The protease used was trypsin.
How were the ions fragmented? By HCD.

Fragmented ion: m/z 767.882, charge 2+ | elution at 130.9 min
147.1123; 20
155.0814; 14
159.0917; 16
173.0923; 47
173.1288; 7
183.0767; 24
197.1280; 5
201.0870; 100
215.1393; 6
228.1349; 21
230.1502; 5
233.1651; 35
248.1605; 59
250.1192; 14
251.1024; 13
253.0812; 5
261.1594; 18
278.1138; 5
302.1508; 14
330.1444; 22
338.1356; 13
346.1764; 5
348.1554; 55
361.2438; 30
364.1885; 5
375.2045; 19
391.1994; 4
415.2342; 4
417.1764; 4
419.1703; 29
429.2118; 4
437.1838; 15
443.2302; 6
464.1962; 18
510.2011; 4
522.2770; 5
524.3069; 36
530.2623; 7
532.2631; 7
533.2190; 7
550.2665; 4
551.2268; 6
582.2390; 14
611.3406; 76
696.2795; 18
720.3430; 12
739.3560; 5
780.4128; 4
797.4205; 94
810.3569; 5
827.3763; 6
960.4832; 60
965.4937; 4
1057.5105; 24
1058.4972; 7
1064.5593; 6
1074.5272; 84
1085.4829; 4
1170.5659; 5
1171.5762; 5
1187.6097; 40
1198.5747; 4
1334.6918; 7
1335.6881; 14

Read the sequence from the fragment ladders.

Precursor at m/z 767.882 and 2+, hence neutral mass 1533.749 Da.

The y ladder begins at 19.018 (water plus a proton) and is read from the C-terminus:
y1 147.1123: +128.0945 = K
y2 248.1605: +101.0482 = T
y3 361.2438: +113.0833 = L/I
y4 524.3069: +163.0631 = Y
y5 611.3406: +87.0337 = S
y6 797.4205: +186.0799 = W
y7 960.4832: +163.0627 = Y
y8 1074.5272: +114.0440 = N
y9 1187.6097: +113.0825 = L/I
Subtract the last y ion from the whole peptide (MH+): 347.15 = a stretch that the mass alone does not identify

b series read N-terminus first; origin at a proton (1.007):
b2 201.0870: +200.0797 = maybe A + E; order not shown
b3 348.1554: +147.0684 = F

Putting the steps together: <200.0797>FLNYWSYLTK. This is not a full sequence. Read L as L or I.

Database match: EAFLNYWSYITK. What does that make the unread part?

EA weighs 200.080, for the gap of 200.0797.
Its calculated mass is 1533.750 Da, and the precursor gives 1533.749.

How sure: firm, 99%
Fragment matches:
147.1123,y1
159.0917,W immonium
173.0923,a2
183.0767,b2-H2O
197.1280,internal IT-H2O
201.0870,b2
215.1393,internal IT
228.1349,internal LN
230.1502,y2-H2O
233.1651,internal FL-CO
248.1605,y2
250.1192,internal NY-CO
251.1024,internal SY
261.1594,internal FL
278.1138,internal NY
330.1444,b3-H2O
346.1764,internal SYI-H2O
348.1554,b3
361.2438,y3
364.1885,internal SYI
375.2045,internal FLN
391.1994,internal LNY
419.1703,internal YWS-H2O
437.1838,internal YWS
443.2302,b4-H2O
464.1962,internal NYW
524.3069,y4
550.2665,internal WSYI
551.2268,internal NYWS
611.3406,y5
797.4205,y6
960.4832,y7
1074.5272,y8
1187.6097,y9